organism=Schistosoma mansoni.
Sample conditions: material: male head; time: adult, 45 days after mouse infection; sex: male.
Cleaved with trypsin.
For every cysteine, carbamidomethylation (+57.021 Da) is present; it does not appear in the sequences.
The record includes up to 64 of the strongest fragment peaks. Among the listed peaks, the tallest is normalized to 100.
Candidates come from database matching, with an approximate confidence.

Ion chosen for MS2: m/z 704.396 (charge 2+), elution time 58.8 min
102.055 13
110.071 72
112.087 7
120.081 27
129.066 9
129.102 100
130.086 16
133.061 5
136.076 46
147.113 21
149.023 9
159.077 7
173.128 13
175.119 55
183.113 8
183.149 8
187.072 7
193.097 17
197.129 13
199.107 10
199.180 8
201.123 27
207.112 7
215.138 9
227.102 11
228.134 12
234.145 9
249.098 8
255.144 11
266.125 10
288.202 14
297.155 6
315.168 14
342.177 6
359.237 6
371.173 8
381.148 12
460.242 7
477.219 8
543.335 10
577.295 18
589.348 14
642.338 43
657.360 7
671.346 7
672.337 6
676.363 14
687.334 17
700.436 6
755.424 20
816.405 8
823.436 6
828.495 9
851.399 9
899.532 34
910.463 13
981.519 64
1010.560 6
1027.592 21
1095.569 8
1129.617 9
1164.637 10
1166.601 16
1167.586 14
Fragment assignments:
y1 +R 175.119
y5 642.338
y6 +I 755.424
y8 +PE 981.519
y9 +N 1095.569
y10 +A 1166.601
y2-NH3 255.144
int PIC 371.173
imm. E 102.055
imm. R-NH3 112.087
Candidates:
1. IKANPEIPICPR - 95%
Modified residues: only the fixed ones | Chemical formula: C62H106N18O17S | Theoretical neutral mass: 1406.7704 Da | Intensity explained: 23% | Cleavages seen: 6 of 11 | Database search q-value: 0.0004 | From protein: Alpha-1,4 glucan phosphorylase (A0A3Q0KNL7) | Protein positions: 586-597 | Order not fixed by the main ion series: I1-K2, P5-E6, P8-P11
Apparently also in the isolation window: DQHQAQVIEALR/2 at m/z 704.37, with y2 288.202, y6 700.436, y7 828.495, y8 899.532, y9 1027.592